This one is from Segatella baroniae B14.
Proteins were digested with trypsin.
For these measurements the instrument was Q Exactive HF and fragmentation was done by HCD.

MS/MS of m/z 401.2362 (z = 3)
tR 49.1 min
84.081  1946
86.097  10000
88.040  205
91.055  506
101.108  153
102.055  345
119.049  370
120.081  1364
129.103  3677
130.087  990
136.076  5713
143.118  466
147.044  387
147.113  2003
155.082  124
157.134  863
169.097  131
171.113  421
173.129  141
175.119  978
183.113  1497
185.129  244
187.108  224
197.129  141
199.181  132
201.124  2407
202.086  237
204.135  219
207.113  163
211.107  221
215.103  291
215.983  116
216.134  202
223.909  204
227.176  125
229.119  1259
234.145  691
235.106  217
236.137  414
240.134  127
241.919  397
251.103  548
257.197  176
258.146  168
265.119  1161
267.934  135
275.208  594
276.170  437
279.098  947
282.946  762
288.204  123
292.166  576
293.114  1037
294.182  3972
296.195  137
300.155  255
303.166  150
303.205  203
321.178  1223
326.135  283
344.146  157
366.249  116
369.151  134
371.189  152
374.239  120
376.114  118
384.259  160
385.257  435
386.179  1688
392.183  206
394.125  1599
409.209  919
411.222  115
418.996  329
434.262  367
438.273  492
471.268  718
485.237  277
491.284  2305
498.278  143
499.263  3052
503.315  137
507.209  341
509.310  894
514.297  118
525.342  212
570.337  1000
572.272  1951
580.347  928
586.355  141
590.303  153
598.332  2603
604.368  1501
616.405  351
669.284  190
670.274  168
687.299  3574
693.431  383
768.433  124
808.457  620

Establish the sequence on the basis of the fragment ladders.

The precursor ion (m/z 401.2362, charge 3+) has a neutral mass of 1200.687 Da.

y series | from C-terminus | start H2O + H+ (19.018):
y1 147.113: +128.095 = K
y2 234.145: +87.032 = S
y3 321.178: +87.033 = S
y4 434.262: +113.084 = L/I
y5 491.284: +57.022 = G
y6 604.368: +113.084 = L/I
From the last y ion to the intact peptide (MH+): 597.33 = residues not identified by this step

With a proton (1.007) as the starting point, the b ladder from the N-terminus reads:
b? 386.179: +385.172 = residues not identified by this step
b? 499.263: +113.084 = L/I
b? 598.332: +99.069 = V
b? 768.433: +170.101 = a gap that may be A + V, or G + L/I (this step gives no order)

Sequence with mass gaps: {385.172}LVLGLSSK. L stands for leucine or isoleucine, which have the same mass.

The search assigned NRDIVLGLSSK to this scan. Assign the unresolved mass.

NRD accounts for the 385.172 gap (calc. 385.171).
Total: 1200.683 Da calculated, 1200.687 Da from the precursor.

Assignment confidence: 99%
Ions assigned:
m/z 84.081: imm. K-NH3
m/z 86.097: imm. L/I
m/z 88.040: imm. D
m/z 101.108: imm. K
m/z 129.103: y1-H2O
m/z 130.087: y1-NH3
m/z 147.113: y1
m/z 216.134: y2-H2O
m/z 234.145: y2
m/z 240.134: internal GLS-H2O
m/z 258.146: internal GLS
m/z 303.166: y3-H2O
m/z 321.178: y3
m/z 369.151: b3-NH3
m/z 386.179: b3
m/z 434.262: y4
m/z 471.268: a4
m/z 491.284: y5
m/z 499.263: b4
m/z 570.337: a5
m/z 586.355: y6-H2O
m/z 598.332: b5
m/z 604.368: y6
m/z 768.433: b7
Likely also present: YEVDLAAYKK, charge 3, m/z 400.55; its peaks: y2 275.208, b2 293.114, b3 392.183, y3 438.273, b4 507.209, y4 509.310, y5 580.347, y6 693.431, y7 808.457